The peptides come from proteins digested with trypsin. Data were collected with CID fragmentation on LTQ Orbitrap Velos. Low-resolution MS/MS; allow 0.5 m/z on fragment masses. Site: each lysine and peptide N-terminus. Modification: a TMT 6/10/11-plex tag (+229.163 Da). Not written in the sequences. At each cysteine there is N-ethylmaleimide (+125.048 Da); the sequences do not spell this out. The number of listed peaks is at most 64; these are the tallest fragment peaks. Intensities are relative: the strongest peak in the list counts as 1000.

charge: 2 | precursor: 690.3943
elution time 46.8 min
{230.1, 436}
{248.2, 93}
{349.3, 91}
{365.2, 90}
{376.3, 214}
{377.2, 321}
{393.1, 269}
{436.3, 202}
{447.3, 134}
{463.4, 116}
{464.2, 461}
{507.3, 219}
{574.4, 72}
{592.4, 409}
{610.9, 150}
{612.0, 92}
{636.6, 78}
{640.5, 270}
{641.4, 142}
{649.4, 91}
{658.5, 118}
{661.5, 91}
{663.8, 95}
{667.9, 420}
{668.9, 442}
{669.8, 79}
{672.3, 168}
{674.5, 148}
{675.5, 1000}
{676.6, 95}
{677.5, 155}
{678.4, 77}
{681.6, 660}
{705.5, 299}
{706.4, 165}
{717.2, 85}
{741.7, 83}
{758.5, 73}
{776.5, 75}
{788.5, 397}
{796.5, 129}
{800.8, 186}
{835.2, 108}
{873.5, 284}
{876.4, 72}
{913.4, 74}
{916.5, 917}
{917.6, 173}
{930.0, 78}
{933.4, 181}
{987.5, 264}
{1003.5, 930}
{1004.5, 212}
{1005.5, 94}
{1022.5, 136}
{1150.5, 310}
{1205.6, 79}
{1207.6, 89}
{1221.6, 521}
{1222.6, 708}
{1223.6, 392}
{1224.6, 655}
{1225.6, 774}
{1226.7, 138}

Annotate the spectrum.
376.3 y1 +K, 447.3 y2 +A, 675.5 y3 +C, 788.5 y4 +I, 916.5 y5 +Q, 1003.5 y6 +S, 377.2 b1 +F, 464.2 b2 +S, 592.4 b3 +Q, 705.5 b4 +I, 933.4 b5 +C, 658.5 y3-NH3, 574.4 b3-H2O, 987.5 b6-NH3, 349.3 a1, 436.3 a2, 677.5 a4, 681.6 precursor-H2O 2+, 676.6 y3 M+1, 706.4 b4 M+1, 917.6 y5 M+1

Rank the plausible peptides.
FSQICAK (prob. 0.99)

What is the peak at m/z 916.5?
The ion y5 gives the peak at m/z 916.5; it corresponds to the last 5 residues (QICAK), charge 1+.